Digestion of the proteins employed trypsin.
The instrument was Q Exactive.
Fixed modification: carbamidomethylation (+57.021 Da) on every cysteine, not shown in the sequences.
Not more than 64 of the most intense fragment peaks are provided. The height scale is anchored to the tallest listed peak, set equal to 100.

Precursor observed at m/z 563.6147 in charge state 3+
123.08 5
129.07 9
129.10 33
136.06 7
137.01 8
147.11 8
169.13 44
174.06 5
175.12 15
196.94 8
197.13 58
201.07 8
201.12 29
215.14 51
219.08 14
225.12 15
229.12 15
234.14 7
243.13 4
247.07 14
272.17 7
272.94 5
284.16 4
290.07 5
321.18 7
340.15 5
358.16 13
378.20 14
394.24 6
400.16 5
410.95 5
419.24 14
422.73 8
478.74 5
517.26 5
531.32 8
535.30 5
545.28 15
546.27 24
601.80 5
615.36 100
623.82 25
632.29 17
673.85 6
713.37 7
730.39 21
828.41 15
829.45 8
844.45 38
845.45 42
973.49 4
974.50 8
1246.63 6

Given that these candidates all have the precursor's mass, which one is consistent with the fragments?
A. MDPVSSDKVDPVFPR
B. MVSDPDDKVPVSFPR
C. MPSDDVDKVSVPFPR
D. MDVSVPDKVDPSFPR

Answer A: MDPVSSDKVDPVFPR. Looking at matched b and y ions, we get 9 for A, 3 for B, 4 for C and 4 for D.

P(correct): 0.99
Peak identities: {"y1": 175.12, "a2": 219.08, "b2": 247.07, "y2": 272.17, "internal PVS": 284.16, "y3": 419.24, "y5": 615.36, "y11²⁺": 623.82, "y6": 730.39, "y7": 829.45, "y11": 1246.63}